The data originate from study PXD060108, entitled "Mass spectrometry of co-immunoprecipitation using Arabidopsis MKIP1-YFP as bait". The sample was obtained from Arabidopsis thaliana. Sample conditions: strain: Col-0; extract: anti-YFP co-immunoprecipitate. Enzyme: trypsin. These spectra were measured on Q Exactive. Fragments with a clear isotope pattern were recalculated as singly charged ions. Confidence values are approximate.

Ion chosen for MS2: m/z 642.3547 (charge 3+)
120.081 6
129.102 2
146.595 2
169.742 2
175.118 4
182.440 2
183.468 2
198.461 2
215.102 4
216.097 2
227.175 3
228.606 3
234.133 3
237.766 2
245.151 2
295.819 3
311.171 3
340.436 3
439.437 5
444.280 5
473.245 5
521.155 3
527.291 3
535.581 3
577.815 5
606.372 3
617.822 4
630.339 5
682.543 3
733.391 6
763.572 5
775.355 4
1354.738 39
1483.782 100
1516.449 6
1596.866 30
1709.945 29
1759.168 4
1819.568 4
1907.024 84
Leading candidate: QSLIESITVENSPPVRR (fairly high)
Modifications: none; Molecular formula: C82H141N25O28; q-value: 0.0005; Stretches of unproven order: Q1-S2, S6-I7, V9-R16
Assigned peaks:
120.081 6 unknown
129.102 2 unknown
146.595 2 unknown
169.742 2 unknown
175.118 4 y1
182.440 2 unknown
183.468 2 unknown
198.461 2 unknown
215.102 4 unknown
216.097 2 b2
227.175 3 internal LI
228.606 3 unknown
234.133 3 unknown
237.766 2 unknown
245.151 2 unknown
295.819 3 unknown
311.171 3 b3-H2O
340.436 3 unknown
439.437 5 unknown
444.280 5 unknown
473.245 5 unknown
521.155 3 unknown
527.291 3 y9 2+
535.581 3 unknown
577.815 5 y10 2+
606.372 3 unknown
617.822 4 unknown
630.339 5 unknown
682.543 3 unknown
733.391 6 y13-H2O 2+
763.572 5 unknown
775.355 4 unknown
1354.738 39 y12
1483.782 100 y13
1516.449 6 unknown
1596.866 30 y14
1709.945 29 y15
1759.168 4 unknown
1819.568 4 unknown
1907.024 84 unknown